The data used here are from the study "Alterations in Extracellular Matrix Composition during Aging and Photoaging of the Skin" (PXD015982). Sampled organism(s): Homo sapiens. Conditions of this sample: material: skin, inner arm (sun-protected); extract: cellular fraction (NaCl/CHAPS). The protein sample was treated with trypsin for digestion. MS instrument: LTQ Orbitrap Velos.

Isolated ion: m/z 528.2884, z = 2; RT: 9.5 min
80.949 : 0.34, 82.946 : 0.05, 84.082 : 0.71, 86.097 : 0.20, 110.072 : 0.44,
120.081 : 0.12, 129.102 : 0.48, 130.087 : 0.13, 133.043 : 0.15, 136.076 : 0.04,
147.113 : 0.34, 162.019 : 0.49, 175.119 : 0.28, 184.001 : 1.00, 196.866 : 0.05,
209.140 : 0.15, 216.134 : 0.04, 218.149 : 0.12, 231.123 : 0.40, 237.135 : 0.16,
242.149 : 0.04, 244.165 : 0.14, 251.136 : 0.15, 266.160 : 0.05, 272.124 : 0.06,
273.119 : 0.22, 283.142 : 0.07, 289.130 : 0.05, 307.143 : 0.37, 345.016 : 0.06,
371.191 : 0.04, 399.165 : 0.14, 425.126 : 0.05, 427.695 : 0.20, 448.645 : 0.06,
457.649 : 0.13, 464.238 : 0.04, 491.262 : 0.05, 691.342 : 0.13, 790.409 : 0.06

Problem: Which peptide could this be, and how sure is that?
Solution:
#1 KHVAEAIC[Carbamidomethyl]K, 99%

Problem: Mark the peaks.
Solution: immonium K-NH3 84.082; immonium L/I 86.097; immonium H 110.072; y1-H2O 129.102; y1-NH3 130.087; immonium C(cam) 133.043; y1 147.113; b2 266.160; int AEA 272.124; y2-H2O 289.130; y2 307.143; int VAEA 371.191; y8²⁺ 464.238; y4 491.262; y6 691.342; y7 790.409